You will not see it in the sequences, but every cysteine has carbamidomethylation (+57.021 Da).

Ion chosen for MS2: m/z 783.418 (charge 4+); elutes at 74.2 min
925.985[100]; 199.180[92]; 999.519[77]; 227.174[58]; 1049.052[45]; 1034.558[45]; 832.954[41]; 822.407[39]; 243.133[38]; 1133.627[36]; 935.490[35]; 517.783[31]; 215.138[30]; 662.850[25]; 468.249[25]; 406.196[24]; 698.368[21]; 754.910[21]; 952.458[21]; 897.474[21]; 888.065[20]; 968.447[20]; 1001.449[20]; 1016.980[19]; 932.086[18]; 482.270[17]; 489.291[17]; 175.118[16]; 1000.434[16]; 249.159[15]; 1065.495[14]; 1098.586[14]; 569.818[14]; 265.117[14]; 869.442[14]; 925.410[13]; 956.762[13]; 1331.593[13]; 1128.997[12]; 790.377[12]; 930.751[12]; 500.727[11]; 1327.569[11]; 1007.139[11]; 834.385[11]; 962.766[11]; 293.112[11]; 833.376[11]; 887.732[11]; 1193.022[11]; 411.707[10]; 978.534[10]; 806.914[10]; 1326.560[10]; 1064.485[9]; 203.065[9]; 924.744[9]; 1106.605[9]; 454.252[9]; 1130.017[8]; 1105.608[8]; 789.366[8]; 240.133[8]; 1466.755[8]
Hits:
- DRPLPQDLVVFGEVGLAGEIRPVPSGQER, secure
Elemental formula: C138H224N40O43; Calculated mass: 3129.6571 Da; Bonds covered: 14 of 28; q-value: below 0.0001
Explained peaks:
925.985[100] (y18++); 199.180[92] (?); 999.519[77] (y19++); 227.174[58] (?); 1049.052[45] (y20++); 1034.558[45] (b9); 832.954[41] (y16++); 822.407[39] (b7); 243.133[38] (int EI); 1133.627[36] (b10); 935.490[35] (b8); 517.783[31] (b9++); 215.138[30] (int EI-CO); 662.850[25] (y12++); 468.249[25] (b8++); 406.196[24] (?); 698.368[21] (y13++); 754.910[21] (y14++); 952.458[21] (?); 897.474[21] (y17++); 888.065[20] (?); 968.447[20] (?); 1001.449[20] (?); 1016.980[19] (?); 932.086[18] (?); 482.270[17] (b4); 489.291[17] (?); 175.118[16] (y1); 1000.434[16] (?); 249.159[15] (?); 1065.495[14] (?); 1098.586[14] (y21++); 569.818[14] (y10++); 265.117[14] (?); 869.442[14] (y8); 925.410[13] (?); 956.762[13] (?); 1331.593[13] (?); 1128.997[12] (?); 790.377[12] (?); 930.751[12] (?); 500.727[11] (?); 1327.569[11] (?); 1007.139[11] (?); 834.385[11] (?); 962.766[11] (?); 293.112[11] (?); 833.376[11] (?); 887.732[11] (?); 1193.022[11] (?); 411.707[10] (b7++); 978.534[10] (?); 806.914[10] (?); 1326.560[10] (?); 1064.485[9] (?); 203.065[9] (?); 924.744[9] (?); 1106.605[9] (?); 454.252[9] (?); 1130.017[8] (?); 1105.608[8] (?); 789.366[8] (?); 240.133[8] (?); 1466.755[8] (b13)

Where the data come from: The sample was digested using trypsin. The mass spectrometer used was Orbitrap Fusion Lumos, with HCD as the fragmentation method.